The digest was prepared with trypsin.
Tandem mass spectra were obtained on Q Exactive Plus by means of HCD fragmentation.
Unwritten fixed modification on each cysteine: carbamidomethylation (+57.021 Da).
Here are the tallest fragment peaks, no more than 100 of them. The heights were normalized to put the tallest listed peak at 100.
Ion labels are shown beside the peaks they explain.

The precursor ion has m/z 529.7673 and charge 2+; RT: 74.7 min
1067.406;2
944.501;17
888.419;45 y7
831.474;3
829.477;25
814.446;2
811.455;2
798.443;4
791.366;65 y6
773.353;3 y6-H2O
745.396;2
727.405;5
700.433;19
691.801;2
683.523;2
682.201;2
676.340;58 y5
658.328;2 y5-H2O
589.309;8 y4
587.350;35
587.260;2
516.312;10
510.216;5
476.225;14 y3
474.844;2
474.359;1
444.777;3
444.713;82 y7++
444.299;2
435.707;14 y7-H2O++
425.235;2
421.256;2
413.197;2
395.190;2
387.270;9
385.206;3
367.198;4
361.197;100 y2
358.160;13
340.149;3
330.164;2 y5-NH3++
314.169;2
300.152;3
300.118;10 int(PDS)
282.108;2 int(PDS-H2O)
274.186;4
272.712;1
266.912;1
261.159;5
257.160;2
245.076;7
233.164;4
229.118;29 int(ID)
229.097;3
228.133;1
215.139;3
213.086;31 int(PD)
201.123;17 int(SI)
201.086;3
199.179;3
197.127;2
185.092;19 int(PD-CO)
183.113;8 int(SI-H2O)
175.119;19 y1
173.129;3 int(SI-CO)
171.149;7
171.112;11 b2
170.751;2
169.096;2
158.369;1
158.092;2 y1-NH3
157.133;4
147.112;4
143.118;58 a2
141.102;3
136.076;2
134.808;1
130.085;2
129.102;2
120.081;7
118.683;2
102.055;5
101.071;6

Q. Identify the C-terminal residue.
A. Residue: arginine (R).

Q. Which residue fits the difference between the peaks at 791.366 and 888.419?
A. Here the gap is 97.053, a match for proline (P) with its residue mass of 97.053.

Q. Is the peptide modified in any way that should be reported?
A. None to report.

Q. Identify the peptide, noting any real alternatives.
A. GLPDSIDWR
Posterior probability: 0.99

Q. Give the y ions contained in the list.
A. y1, y2, y3, y4, y5, y6 and y7.

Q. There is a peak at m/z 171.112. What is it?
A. The peak at m/z 171.112 is assigned to b2, which represents the first 2 residues (GL), charge 1+.

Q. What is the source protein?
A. Granulins domain-containing protein (AXG93_1409s1010, A0A176WIZ1), residues 130 to 138.

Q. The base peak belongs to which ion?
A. Identity of m/z 361.197: y2 - the last 2 residues (WR), charge 1+.